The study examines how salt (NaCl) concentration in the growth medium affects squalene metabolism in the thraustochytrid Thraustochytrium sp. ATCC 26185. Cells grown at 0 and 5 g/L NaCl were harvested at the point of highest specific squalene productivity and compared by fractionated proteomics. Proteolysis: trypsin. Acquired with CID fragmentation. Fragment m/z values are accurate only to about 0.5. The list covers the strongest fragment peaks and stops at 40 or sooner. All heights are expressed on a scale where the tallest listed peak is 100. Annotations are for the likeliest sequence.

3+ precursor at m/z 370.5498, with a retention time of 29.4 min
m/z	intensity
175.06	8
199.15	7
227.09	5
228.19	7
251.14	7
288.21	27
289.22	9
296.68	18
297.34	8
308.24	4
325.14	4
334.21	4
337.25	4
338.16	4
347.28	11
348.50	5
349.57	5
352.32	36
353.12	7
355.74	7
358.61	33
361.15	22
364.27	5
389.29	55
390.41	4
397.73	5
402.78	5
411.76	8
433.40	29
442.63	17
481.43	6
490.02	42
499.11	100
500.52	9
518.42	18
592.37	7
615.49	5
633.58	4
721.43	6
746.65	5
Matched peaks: y1 175.06; y2 288.21; y3 389.29; y4 518.42; y7++ 442.63; y8++ 499.11; b2 227.09; b3 364.27; b5 592.37; b5++ 296.68; b6 721.43; b6++ 361.15; b7++ 411.76; y7-H2O++ 433.40; y8-H2O++ 490.02; b3-NH3 347.28; b6-H2O++ 352.32; b7-H2O++ 402.78; a2 199.15; y3 iso1 390.41
Assignment: LLHLDETLR
Probability correct: 99%
Mods: none | Monoisotopic mass: 1108.6241 Da | Precursor mass error: +3.2 ppm | Share of listed intensity explained: 75% | Backbone bonds with an ion: 7 of 8 | Observed mass: 1108.628 Da